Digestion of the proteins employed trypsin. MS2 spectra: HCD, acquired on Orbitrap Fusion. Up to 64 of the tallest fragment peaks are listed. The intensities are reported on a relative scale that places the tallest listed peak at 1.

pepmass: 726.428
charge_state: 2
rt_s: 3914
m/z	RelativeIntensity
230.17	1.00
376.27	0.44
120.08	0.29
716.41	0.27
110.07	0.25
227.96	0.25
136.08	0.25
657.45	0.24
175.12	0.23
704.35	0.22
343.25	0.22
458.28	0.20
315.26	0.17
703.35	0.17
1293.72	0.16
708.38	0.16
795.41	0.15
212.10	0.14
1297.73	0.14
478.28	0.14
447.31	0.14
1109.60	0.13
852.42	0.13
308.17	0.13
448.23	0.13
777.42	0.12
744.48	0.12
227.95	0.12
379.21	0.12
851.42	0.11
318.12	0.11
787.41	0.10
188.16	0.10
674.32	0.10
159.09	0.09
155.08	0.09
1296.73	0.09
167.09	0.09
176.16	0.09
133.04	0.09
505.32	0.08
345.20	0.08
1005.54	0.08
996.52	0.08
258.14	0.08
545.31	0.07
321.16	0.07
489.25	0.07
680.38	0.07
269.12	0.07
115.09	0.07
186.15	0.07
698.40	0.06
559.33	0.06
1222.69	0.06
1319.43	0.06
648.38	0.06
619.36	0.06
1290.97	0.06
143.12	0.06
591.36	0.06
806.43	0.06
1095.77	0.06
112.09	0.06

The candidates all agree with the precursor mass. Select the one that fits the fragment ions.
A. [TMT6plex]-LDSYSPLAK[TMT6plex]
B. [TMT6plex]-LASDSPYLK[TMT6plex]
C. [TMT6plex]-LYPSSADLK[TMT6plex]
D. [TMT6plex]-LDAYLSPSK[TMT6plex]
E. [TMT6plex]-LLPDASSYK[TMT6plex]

The answer is A. Matched b and y ions per candidate: 11 for A, 3 for B, 4 for C, 4 for D and 4 for E.

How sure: 0.99
What each peak is:
mz,ion
136.08,Y immonium
230.17,whole tag
315.26,a1
343.25,b1
376.27,y1
447.31,y2
458.28,b2
545.31,b3
657.45,y4
680.38,a4
708.38,b4
744.48,y5
795.41,b5
1005.54,b7
1109.60,y8